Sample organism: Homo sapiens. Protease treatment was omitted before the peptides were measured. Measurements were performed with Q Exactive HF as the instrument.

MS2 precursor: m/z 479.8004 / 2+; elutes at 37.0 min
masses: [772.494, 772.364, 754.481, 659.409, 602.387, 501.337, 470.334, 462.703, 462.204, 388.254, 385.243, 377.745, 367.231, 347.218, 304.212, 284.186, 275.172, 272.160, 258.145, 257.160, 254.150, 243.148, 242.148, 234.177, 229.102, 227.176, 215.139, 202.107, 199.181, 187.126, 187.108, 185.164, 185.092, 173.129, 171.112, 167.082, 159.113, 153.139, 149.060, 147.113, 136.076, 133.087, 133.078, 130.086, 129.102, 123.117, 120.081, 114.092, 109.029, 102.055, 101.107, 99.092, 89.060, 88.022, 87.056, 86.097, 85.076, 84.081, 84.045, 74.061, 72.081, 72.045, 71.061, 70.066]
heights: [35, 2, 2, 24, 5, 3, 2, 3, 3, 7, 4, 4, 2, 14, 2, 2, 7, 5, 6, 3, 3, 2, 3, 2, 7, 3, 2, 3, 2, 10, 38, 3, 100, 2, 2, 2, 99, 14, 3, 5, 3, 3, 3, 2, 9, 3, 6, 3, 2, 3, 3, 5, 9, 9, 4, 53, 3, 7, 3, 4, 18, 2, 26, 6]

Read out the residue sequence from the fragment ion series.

Precursor (2+) at m/z 479.8004: neutral mass 957.586 Da.

The y ions, taken from the C-terminus, build up from water plus a proton (19.018):
y1 147.113: +128.095 = K
y2 275.172: +128.059 = Q
y3 388.254: +113.082 = L/I
y4 501.337: +113.083 = L/I
y5 602.387: +101.050 = T
y6 659.409: +57.022 = G
y7 772.494: +113.085 = L/I
Step from the final y ion to the whole peptide (MH+): 186.10 = perhaps S + V (order unknown)

Combined: {186.10}LGTLLQK. These steps give only the mass of each gap. L stands for leucine or isoleucine, which have the same mass.

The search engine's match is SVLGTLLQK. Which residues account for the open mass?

Gap 186.10 -> SV (186.100)
Its calculated mass is 957.586 Da, and the precursor gives 957.586.

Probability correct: 0.99
Fragment matches: 159.11 is a2, 86.10 is imm. L/I, 187.11 is b2, 772.49 is y7, 659.41 is y6, 72.08 is imm. V, 129.10 is y1-H2O, 388.25 is y3, 275.17 is y2, 84.08 is imm. K-NH3, 258.15 is y2-NH3, 147.11 is y1, 272.16 is LGT internal, 602.39 is y5, 385.24 is LGTL internal, 377.75 is y7-H2O²⁺, 74.06 is imm. T, 501.34 is y4, 257.16 is y2-H2O, 84.05 is imm. Q-NH3, 254.15 is LGT-H2O internal, 101.11 is imm. K, 227.18 is LL internal, 242.15 is LQ internal, 754.48 is y7-H2O, 199.18 is LL-CO internal, 171.11 is LG internal, 215.14 is TL internal, 130.09 is y1-NH3